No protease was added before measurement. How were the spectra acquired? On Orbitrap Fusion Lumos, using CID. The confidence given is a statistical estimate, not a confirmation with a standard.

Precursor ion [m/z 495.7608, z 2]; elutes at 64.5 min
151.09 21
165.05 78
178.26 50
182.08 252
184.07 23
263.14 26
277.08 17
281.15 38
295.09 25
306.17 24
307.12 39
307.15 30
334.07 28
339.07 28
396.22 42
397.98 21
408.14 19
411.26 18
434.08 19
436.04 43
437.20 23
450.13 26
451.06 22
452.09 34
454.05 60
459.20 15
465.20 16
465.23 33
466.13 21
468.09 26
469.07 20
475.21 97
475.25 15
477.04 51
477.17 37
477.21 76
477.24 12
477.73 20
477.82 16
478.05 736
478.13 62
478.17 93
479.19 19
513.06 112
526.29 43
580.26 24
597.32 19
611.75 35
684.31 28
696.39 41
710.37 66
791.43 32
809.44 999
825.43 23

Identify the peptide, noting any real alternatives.
TPLVDPSVY
Conf.: 99%

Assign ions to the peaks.
182.08: y1; 281.15: y2; 465.23: y4; 580.26: y5; 411.26: b4; 526.29: b5; 710.37: b7; 809.44: b8; 263.14: y2-H2O; 791.43: b8-H2O

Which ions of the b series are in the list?
b4, b5, b7 and b8.

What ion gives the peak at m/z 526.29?
The peak at m/z 526.29 belongs to b5, i.e. the first 5 residues (TPLVD), charge 1+.

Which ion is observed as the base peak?
Ion b8 is the peak at m/z 809.44: the first 8 residues (TPLVDPSV), charge 1+.